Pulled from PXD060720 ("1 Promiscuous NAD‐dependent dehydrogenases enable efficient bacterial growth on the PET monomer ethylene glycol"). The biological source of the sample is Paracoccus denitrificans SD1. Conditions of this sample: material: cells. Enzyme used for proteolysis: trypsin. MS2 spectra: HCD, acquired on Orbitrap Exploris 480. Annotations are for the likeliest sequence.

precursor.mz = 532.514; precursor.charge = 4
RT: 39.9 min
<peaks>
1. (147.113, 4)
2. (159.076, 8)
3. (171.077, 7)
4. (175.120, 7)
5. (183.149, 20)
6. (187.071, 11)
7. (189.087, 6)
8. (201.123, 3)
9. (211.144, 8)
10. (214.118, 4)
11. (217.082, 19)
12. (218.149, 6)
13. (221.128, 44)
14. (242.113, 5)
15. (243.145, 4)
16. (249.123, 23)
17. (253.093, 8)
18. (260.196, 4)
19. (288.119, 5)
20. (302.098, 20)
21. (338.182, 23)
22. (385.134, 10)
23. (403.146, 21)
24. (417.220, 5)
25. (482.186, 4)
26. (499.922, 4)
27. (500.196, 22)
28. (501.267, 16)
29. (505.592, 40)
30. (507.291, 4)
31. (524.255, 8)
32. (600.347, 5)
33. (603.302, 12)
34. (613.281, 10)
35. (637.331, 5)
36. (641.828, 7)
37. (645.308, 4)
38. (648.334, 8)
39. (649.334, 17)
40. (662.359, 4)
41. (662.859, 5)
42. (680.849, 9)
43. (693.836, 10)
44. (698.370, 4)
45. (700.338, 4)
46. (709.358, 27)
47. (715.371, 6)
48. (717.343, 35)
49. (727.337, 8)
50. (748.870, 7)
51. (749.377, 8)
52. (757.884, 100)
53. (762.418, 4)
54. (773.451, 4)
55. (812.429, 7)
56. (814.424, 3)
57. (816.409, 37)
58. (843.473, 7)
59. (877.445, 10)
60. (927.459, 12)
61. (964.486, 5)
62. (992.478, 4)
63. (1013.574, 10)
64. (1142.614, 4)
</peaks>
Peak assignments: {"y1": 147.113, "y2": 218.149, "y5": 600.347, "y6": 715.371, "y7": 843.473, "y9": 1013.574, "y9^2+": 507.291, "y10": 1142.614, "y11^2+": 637.331, "y12^2+": 680.849, "y13^2+": 709.358, "y14^2+": 757.884, "y14^3+": 505.592, "y15^2+": 814.424, "b2": 217.082, "b3": 288.119, "b4": 403.146, "b5": 500.196, "b6": 613.281, "y2-NH3": 201.123, "y14-NH3^2+": 749.377, "b4-H2O": 385.134, "b5-H2O": 482.186, "a2": 189.087, "internal DA-CO": 159.076, "internal PL-CO": 183.149, "internal DA": 187.071, "internal PL": 211.144, "internal PGS": 242.113, "internal DAD": 302.098}
Top hit: TDADPLPGSMEGLKDRPEAK
How sure: 0.99
Elemental formula: C89H147N25O33S | Monoisotopic mass: 2126.0314 Da | Explained intensity: 53% | Bonds covered: 15 of 19 | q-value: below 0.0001 | From protein: Tryptophan--tRNA ligase (trpS, A1B925) | Protein positions: 230-249 | Neutral mass: 2126.027 Da | Order not shown by the fragments: T1-D2, G12-L13, R16-E18